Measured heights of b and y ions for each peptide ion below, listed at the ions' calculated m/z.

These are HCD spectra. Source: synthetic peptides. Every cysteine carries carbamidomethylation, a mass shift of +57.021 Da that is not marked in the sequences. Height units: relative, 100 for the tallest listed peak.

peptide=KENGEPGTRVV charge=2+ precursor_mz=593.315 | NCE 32
258.145 6 b(2)
314.692 4 y(6)++
485.241 12 b(9)++
558.252 13 b(5)
628.378 100 y(6)
814.442 19 y(8)
928.485 52 y(9)
1057.527 44 y(10)

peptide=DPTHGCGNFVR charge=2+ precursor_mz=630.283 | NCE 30
175.119 11 y(1)
213.087 7 b(2)
274.187 2 y(2)
314.135 4 b(3)
421.256 1 y(3)
451.194 10 b(4)
473.719 85 y(8)++
524.243 28 y(9)++
572.769 100 y(10)++
592.320 6 y(5)
752.351 10 y(6)
809.372 70 y(7)
946.431 29 y(8)
1047.479 11 y(9)

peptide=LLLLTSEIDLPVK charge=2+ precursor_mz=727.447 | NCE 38
147.113 13 y(1)
227.175 100 b(2)
246.181 5 y(2)
340.259 24 b(3)
343.234 63 y(3)
456.318 23 y(4)
571.345 9 y(5)
684.429 7 y(6)
813.472 4 y(7)
900.504 11 y(8)
1001.551 23 y(9)
1114.635 11 y(10)
1227.719 6 y(11)

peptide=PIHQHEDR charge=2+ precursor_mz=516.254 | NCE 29
175.119 26 y(1)
211.144 10 b(2)
290.146 16 y(2)
348.203 6 b(3)
411.186 100 y(6)++
419.188 9 y(3)
467.728 19 y(7)++
476.262 4 b(4)
556.247 22 y(4)
684.306 26 y(5)
821.365 45 y(6)
934.449 3 y(7)

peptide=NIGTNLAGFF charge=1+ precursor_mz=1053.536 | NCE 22
228.134 9 b(2)
285.156 1 b(3)
313.155 1 y(2)
370.176 2 y(3)
386.203 20 b(4)
441.213 7 y(4)
500.246 23 b(5)
554.297 12 y(5)
613.330 89 b(6)
668.340 23 y(6)
684.367 90 b(7)
741.389 26 b(8)
769.388 10 y(7)
826.409 48 y(8)
888.457 100 b(9)
939.493 17 y(9)